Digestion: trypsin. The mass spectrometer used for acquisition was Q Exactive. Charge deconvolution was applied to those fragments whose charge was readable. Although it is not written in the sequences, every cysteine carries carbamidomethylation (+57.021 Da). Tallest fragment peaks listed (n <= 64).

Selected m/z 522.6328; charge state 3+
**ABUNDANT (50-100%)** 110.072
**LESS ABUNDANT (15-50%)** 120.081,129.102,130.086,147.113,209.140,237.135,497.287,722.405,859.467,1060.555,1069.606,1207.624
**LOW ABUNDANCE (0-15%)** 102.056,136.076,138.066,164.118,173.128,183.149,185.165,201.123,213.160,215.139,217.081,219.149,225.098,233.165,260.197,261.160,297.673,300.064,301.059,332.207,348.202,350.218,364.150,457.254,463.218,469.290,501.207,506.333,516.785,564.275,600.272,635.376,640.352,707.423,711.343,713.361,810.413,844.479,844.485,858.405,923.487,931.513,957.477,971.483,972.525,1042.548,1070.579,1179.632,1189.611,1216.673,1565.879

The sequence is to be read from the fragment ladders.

Neutral mass 1564.877 Da (precursor m/z 522.6328, 3+).

We read the y series from the C-terminus, starting from water plus a proton (19.018):
y1 147.113: +128.095 = K
y2 260.197: +113.084 = L/I
y4 506.333: +246.136 = possibly F + V
y5 635.376: +129.043 = E
y6 722.405: +87.029 = S
y7 859.467: +137.062 = H
y9 1069.606: +210.139 = possibly L/I + P
y10 1216.673: +147.067 = F
What remains between the final y ion and the whole peptide (MH+)? 349.21 = an unassigned stretch

The b ions, taken from the N-terminus, build up from a proton (1.007):
b2 237.135: +236.128 = possibly H + V
b3 350.218: +113.083 = L/I
b4 497.287: +147.069 = F
b6 707.423: +210.136 = possibly L/I + P
b7 844.485: +137.062 = H
b8 931.513: +87.028 = S
b9 1060.555: +129.042 = E
b10 1207.624: +147.069 = F
How far from the last b ion to MH+ minus water? 340.25 = an unassigned stretch

Between the cleavages of b 1207.624 and y 260.197, by the precursor mass: 99.07 = V

Putting the steps together: <236.128>LF<210.136>HSEFVLK. This is not a full sequence. Leu and Ile weigh the same, so both are written L.

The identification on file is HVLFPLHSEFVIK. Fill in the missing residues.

Gap 236.128 -> HV (236.127)
Gap 210.136 -> PL (210.137)
The whole peptide comes to 1564.877 Da, against 1564.877 measured.

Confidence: near certain
Peak labels: imm. E (102.056), imm. H (110.072), imm. F (120.081), y1-H2O+ (129.102), y1-NH3+ (130.086), y1+ (147.113), VL-CO internal (185.165), a2+ (209.140), VL internal (213.160), SE internal (217.081), HS internal (225.098), LF-CO internal (233.165), b2+ (237.135), y2+ (260.197), LF internal (261.160), b5++ (297.673), b3-H2O+ (332.207), PLH internal (348.202), b3+ (350.218), SEF internal (364.150), b8-H2O++ (457.254), SEFV internal (463.218), a4+ (469.290), b4+ (497.287), HSEF internal (501.207), y4+ (506.333), PLHSE internal (564.275), y5+ (635.376), b6+ (707.423), PLHSEF internal (711.343), y6+ (722.405), b7+ (844.485), y7+ (859.467), b8+ (931.513), b9-H2O+ (1042.548), b9+ (1060.555), y9+ (1069.606), a10+ (1179.632), b10-H2O+ (1189.611), b10+ (1207.624), y10+ (1216.673), prec+ (1565.879)